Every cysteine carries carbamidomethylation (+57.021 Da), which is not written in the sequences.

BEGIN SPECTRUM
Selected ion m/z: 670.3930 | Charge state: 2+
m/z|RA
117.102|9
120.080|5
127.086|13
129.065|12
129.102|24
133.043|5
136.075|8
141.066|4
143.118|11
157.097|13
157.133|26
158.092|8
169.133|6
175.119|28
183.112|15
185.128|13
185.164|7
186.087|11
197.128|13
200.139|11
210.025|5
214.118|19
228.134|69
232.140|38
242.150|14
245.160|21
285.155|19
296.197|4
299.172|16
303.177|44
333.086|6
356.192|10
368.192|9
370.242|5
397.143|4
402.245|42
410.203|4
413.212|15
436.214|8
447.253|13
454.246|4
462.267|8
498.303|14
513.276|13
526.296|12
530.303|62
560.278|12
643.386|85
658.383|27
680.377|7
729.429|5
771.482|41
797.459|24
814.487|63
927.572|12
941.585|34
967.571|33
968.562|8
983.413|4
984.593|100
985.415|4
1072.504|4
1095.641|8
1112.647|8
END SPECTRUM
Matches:
1. AGVQGIK(carb)IQVAGR (0.90)
PTMs: carbamylation on K7 | Calculated monoisotopic mass: 1338.7732 Da | Cleavages seen: 11 of 12
Annotated peaks: 175.119 [y1] | 232.140 [y2] | 303.177 [y3] | 402.245 [y4] | 530.303 [y5] | 643.386 [y6] | 814.487 [y7] | 927.572 [y8] | 984.593 [y9] | 1112.647 [y10] | 129.065 [b2] | 228.134 [b3] | 356.192 [b4] | 413.212 [b5] | 526.296 [b6] | 158.092 [y1-NH3] | 513.276 [y5-NH3] | 797.459 [y7-NH3] | 967.571 [y9-NH3] | 680.377 [b7-NH3] | 200.139 [a3] | 498.303 [a6] | 129.102 [int. GV-CO] | 157.097 [int. GV] | 186.087 [int. QG] | 242.150 [int. IQ] | 285.155 [int. GVQ] | 299.172 [int. QGI]

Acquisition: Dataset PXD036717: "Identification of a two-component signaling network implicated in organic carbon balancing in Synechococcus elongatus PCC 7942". The sample originates from Synechococcus elongatus PCC 7942 = FACHB-805. Sample details: strain: PCC 7942; material: cells; genotype: sucrose export strain (CscB-SPS); extract: streptavidin-enriched biotinylated proteins; comparison: ManS-APEX2 bait versus parent strain without fusion. The protein sample was treated with trypsin for digestion. Instrument: Q Exactive. Processing: isotope clusters collapsed and converted to charge 1; other peaks left as measured.